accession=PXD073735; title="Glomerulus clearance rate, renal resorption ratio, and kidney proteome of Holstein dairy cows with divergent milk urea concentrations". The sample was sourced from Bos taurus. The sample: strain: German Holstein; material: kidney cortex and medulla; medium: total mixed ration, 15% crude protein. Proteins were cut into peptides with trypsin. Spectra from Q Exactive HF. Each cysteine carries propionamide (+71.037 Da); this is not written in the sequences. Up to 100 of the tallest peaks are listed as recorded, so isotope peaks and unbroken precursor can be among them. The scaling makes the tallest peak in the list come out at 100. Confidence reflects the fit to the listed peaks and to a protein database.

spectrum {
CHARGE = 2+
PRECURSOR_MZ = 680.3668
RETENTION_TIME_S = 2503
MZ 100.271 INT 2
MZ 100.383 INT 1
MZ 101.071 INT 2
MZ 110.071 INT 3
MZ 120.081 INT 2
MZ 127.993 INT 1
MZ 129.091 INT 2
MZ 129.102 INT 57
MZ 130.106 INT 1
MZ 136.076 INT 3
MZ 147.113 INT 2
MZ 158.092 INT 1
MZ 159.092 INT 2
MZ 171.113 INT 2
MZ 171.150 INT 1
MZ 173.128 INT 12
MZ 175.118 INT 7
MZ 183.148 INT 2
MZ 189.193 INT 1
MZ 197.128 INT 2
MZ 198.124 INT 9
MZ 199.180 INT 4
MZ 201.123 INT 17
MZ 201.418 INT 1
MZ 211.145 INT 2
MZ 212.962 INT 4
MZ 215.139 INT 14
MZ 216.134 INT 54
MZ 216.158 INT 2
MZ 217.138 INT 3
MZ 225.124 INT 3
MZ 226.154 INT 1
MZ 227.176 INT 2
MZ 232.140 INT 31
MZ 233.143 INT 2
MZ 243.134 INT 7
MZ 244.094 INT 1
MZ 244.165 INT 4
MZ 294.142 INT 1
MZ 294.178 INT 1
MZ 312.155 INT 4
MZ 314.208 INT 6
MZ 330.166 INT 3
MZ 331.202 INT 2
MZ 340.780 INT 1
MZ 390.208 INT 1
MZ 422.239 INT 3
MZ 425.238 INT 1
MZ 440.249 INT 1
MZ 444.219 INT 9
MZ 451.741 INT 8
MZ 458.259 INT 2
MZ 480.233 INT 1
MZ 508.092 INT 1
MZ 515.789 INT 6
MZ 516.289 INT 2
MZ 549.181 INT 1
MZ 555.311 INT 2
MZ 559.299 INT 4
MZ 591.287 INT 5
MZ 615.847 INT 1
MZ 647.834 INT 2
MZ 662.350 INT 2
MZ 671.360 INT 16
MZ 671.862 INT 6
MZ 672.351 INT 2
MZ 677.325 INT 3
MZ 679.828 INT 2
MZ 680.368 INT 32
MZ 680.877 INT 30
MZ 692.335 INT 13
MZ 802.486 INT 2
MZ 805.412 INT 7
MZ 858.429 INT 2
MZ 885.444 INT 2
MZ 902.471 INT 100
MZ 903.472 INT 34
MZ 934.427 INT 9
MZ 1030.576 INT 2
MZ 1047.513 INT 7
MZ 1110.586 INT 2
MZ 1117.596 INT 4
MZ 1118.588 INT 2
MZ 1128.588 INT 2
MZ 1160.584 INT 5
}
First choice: ELSKPITFPDGR (confidence 0.99)
Formula: C61H98N16O19
Theoretical neutral mass: 1358.7194 Da
Error: -0.3 ppm
Backbone bonds with an ion: 10 of 11
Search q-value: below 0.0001
Protein: Cytochrome P450 family 4 subfamily A member 59 (CYP4A11, A0ABI0NZF4)
Protein's organism: Bos taurus
Peak labels: 120.081 = immonium F | 158.092 = y1-NH3 | 173.128 = internal-LS-CO | 175.118 = y1 | 183.148 = internal-PI-CO | 198.124 = internal-SK-H2O | 201.123 = internal-LS | 211.145 = internal-PI | 215.139 = a2 | 216.134 = internal-SK | 217.138 = internal-SK+i | 225.124 = b2-H2O | 226.154 = internal-KP | 232.140 = y2 | 233.143 = y2+i | 243.134 = b2 | 312.155 = b3-H2O | 330.166 = b3 | 440.249 = b4-H2O | 444.219 = y4 | 451.741 = y8^2 | 458.259 = b4 | 515.789 = y9^2 | 516.289 = y9^2+i | 555.311 = b5 | 559.299 = y10^2 | 591.287 = y5 | 615.847 = y11^2 | 671.360 = p-H2O^2 | 671.862 = p-H2O^2+i | 680.368 = p^2 | 692.335 = y6 | 805.412 = y7 | 885.444 = y8-NH3 | 902.471 = y8 | 903.472 = y8+i | 1030.576 = y9 | 1110.586 = b10-H2O | 1117.596 = y10 | 1128.588 = b10